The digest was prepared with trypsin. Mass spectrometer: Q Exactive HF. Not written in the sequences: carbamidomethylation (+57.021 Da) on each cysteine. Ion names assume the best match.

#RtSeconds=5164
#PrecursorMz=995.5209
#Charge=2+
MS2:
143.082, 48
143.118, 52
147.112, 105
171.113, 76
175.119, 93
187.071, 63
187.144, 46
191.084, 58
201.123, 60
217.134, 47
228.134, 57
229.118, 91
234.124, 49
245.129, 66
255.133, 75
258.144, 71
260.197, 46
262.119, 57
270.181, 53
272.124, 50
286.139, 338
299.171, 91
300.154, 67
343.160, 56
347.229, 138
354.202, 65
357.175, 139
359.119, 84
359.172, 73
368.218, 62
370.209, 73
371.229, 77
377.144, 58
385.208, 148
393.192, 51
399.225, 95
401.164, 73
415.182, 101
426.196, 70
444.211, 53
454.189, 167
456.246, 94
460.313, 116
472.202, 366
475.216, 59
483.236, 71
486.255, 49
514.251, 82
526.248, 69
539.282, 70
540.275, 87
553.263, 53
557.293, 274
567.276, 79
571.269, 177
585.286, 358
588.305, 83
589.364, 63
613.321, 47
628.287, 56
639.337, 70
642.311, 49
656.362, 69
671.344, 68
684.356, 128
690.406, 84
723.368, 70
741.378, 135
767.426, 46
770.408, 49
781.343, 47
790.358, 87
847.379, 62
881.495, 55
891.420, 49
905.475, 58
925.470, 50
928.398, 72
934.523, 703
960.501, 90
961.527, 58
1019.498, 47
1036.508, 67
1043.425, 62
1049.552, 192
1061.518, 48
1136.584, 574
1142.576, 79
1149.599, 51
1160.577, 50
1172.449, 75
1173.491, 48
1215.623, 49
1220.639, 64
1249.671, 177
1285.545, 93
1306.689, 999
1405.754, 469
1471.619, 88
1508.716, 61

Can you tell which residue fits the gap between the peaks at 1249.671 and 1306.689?
Taking the difference yields 57.018, in agreement with glycine (G), residue mass 57.021.

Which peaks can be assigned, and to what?
143.118 is GL-CO internal, 147.112 is y1, 171.113 is GL internal, 187.071 is b2, 201.123 is IS internal, 217.134 is PF-CO internal, 229.118 is DI internal, 245.129 is PF internal, 258.144 is GIS internal, 270.181 is GLV internal, 286.139 is IDG internal, 300.154 is b3, 347.229 is y3, 385.208 is DGLV internal, 399.225 is IDGL internal, 401.164 is DIDG internal, 415.182 is b4, 444.211 is a5, 454.189 is b5-H2O, 460.313 is y4, 472.202 is b5, 475.216 is PFTE internal, 557.293 is a6, 567.276 is b6-H2O, 585.286 is b6, 588.305 is PFTEI internal, 656.362 is a7, 684.356 is b7, 690.406 is y6, 723.368 is b8-H2O, 741.378 is b8, 934.523 is y8, 1049.552 is y9, 1136.584 is y10, 1249.671 is y11, 1306.689 is y12, 1405.754 is y13

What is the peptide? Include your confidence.
ADIDGLVGISDPFTEITVK (0.99)
Probable co-eluting peptide: ALNALCAQLMSEMNLAIK, 2+, precursor 996.01. Ions: 260.197 is y2, 299.171 is b3, 370.209 is b4, 905.475 is y8, 1149.599 is y10, 1508.716 is y13